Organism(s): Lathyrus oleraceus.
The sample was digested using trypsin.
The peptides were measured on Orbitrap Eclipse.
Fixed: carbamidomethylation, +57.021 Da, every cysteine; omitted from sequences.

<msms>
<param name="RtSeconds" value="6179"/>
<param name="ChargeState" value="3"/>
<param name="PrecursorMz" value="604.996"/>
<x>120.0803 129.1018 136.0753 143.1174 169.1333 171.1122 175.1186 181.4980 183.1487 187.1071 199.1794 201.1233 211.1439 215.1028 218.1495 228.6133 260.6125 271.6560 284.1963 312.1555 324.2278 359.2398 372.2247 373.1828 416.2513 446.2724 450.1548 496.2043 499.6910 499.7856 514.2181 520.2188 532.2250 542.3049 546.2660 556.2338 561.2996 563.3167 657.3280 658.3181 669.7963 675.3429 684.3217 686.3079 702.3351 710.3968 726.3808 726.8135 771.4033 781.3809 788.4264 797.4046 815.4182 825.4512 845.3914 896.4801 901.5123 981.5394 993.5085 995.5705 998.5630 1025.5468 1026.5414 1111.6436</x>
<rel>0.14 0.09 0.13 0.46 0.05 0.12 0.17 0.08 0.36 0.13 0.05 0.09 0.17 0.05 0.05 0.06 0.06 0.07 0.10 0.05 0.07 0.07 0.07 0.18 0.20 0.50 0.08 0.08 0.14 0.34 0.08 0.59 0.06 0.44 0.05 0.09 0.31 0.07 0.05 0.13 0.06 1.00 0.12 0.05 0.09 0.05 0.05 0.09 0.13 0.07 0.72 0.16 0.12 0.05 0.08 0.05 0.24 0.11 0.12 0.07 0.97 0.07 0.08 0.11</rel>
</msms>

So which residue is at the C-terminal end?
R, that is, arginine.

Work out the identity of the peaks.
* 175.1186 = y1 +R
* 359.2398 = y3 +AL
* 446.2724 = y4 +S
* 561.2996 = y5 +D
* 675.3429 = y6 +N
* 788.4264 = y7 +L
* 901.5123 = y8 +L
* 998.5630 = y9 +P
* 499.7856 = y9^2+
* 1111.6436 = y10 +L
* 171.1122 = b2 +GL
* 284.1963 = b3 +L
* 702.3351 = b7
* 815.4182 = b8 +L
* 1025.5468 = b10 +PL
* 657.3280 = y6-18
* 658.3181 = y6-17
* 771.4033 = y7-17
* 981.5394 = y9-17
* 684.3217 = b7-18
* 797.4046 = b8-18
* 143.1174 = a2
* 183.1487 = int. LP-28
* 201.1233 = int. LS
* 211.1439 = int. LP
* 324.2278 = int. LPL
* 1026.5414 = b10 13C

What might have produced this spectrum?
GLLSDN(deam)TLPLLNDSALR
P(correct): 0.90
Alternatives: none found

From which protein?
SAM domain-containing protein (KIW84_052208, A0A9D4WM32, Pisum sativum), residues 221 to 237.

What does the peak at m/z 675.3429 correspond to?
The peak at m/z 675.3429 is y6: the last 6 residues (NDSALR), charge 1+.

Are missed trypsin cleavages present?
The peptide contains none.

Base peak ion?
The peak at m/z 675.3429 comes from y6, that is, the last 6 residues (NDSALR), charge 1+.